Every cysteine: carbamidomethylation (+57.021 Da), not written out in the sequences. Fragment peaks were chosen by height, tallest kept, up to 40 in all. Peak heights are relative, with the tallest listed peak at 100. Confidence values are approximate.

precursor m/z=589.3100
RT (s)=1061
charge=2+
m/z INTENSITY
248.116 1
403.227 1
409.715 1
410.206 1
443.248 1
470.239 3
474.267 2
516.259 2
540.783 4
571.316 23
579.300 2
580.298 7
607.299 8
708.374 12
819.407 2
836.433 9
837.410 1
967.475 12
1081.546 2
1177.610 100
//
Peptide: PLMQHPALDR
Certainty: almost certain
Modifications: none
Chemical formula: C51H84N16O14S
Calculated mass: 1176.6074 Da
Explained intensity: 96%
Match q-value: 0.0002
Protein match: Alpha amylase catalytic region (Amuc_1637, B2UM13)
Observed mass: 1176.605 Da
Order taken from the database: L8-R10
Identified fragments: 403.23 (y3), 474.27 (y4), 571.32 (y5), 708.37 (y6), 836.43 (y7), 967.48 (y8), 540.78 (y9++), 470.24 (b4), 607.30 (b5), 819.41 (y7-NH3), 409.72 (y7-H2O++), 410.21 (y7-NH3++), 579.30 (a5), 580.30 (parent-H2O++), 1177.61 (parent)

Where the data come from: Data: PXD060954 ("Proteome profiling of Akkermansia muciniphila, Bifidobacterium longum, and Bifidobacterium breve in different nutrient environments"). Source species: Akkermansia muciniphila ATCC BAA-835. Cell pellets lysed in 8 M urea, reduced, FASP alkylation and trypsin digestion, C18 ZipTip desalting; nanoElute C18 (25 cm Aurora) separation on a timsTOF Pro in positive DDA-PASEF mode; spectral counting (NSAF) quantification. Conditions of this sample: strain: ATCC BAA-835; treatment: monoculture; medium: BHI base medium; material: cell pellet; time: 24 h. Proteolytic enzyme: trypsin. Instrument for these spectra: timsTOF Pro.